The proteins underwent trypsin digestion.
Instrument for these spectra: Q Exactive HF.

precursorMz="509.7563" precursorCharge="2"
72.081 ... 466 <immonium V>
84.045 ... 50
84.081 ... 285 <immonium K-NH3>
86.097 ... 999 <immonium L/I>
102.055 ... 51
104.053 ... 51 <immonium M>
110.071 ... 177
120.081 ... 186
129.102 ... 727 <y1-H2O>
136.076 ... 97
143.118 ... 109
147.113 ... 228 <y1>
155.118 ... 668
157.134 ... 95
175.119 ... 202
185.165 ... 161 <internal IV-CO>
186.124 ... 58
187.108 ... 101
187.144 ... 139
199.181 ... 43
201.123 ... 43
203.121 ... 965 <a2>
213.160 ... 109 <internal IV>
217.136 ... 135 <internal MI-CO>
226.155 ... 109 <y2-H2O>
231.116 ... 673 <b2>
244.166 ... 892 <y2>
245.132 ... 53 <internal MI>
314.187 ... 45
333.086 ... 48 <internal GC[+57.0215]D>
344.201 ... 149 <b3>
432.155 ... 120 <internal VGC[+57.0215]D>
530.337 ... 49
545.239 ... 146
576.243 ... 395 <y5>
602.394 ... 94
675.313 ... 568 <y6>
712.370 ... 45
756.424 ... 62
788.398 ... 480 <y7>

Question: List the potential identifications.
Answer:
1. VMIVGC[+57.0215]DPK [confident]

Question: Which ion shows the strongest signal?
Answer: m/z 86.097 is immonium L/I: the immonium ion of leucine or isoleucine.

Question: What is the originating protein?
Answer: Nitrogenase iron protein (nifH, Q0RAV4), residues 76 to 84.